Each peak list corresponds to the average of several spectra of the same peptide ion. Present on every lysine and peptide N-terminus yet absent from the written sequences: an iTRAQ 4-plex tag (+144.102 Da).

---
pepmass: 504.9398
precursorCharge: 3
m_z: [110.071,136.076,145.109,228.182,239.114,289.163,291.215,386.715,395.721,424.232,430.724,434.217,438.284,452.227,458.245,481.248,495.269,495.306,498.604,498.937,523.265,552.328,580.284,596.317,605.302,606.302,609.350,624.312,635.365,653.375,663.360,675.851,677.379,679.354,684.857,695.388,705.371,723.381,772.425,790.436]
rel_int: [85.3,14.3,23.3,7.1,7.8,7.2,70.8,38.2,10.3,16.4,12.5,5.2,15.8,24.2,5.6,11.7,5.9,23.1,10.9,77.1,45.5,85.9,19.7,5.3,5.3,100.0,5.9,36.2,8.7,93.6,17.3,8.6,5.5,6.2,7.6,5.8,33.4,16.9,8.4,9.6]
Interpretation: GSYATVHTGGFK
Conf.: 99%
Monoisotopic mass: 1511.7976 Da
Cleavages seen: 10 of 11
Stretches of unproven order: G1-S2
Annotation: 110.071 = imm(H), 136.076 = imm(Y), 145.109 = whole tag, 239.114 = int. HT, 289.163 = b2, 291.215 = y1, 386.715 = y6-H2O²⁺, 395.721 = y6²⁺, 424.232 = a3, 430.724 = b7²⁺, 434.217 = b3-H2O, 438.284 = y2, 452.227 = b3, 481.248 = b8²⁺, 495.269 = a4, 495.306 = y3, 498.937 = parent-H2O³⁺, 523.265 = b4, 552.328 = y4, 596.317 = a5, 606.302 = b5-H2O, 624.312 = b5, 635.365 = y5-H2O, 653.375 = y5, 695.388 = a6, 705.371 = b6-H2O, 723.381 = b6, 772.425 = y6-H2O, 790.436 = y6

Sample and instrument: The specimen is from Plasmodium falciparum. Frag. method: HCD.